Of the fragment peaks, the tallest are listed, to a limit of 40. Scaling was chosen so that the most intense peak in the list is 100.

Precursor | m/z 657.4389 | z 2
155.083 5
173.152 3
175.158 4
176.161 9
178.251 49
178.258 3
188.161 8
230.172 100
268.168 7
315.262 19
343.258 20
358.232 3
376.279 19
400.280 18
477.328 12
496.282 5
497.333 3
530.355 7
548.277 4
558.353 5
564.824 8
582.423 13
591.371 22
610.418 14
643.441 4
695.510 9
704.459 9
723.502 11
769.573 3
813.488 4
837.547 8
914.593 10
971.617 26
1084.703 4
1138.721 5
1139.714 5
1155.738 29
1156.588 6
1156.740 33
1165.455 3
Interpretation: (tmt)-LGPLINTK(tmt)
Estimated confidence: 99%
Other contenders: none found
Molecular formula: C55[13C]8H110N12[15N]2O15
Share of listed intensity explained: 60%
Bond coverage: 7 of 7
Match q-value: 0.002
Source protein: FMN-binding domain protein (Dhaf_0738, B8FW16)
Residues: 376-383
Organism: Desulfitobacterium hafniense
Stretches of unproven order: none
Ion assignments: 230.17 = tag ion, 268.17 = internal-GPL, 315.26 = a1, 343.26 = b1, 376.28 = y1, 400.28 = b2, 477.33 = y2, 497.33 = b3, 582.42 = a4, 591.37 = y3, 610.42 = b4, 695.51 = a5, 704.46 = y4, 723.50 = b5, 837.55 = b6, 914.59 = y6, 971.62 = y7

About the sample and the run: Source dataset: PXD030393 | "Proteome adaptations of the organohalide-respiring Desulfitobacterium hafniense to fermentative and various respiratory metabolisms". The biological source of the sample is Desulfitobacterium hafniense DCB-2. Conditions of this sample: strain: DCB-2; material: cells; extract: OFF-Gel peptide fraction; fraction: 11. Digested with trypsin. The fragmentation method was HCD, and the measurements were made on Orbitrap Fusion Lumos.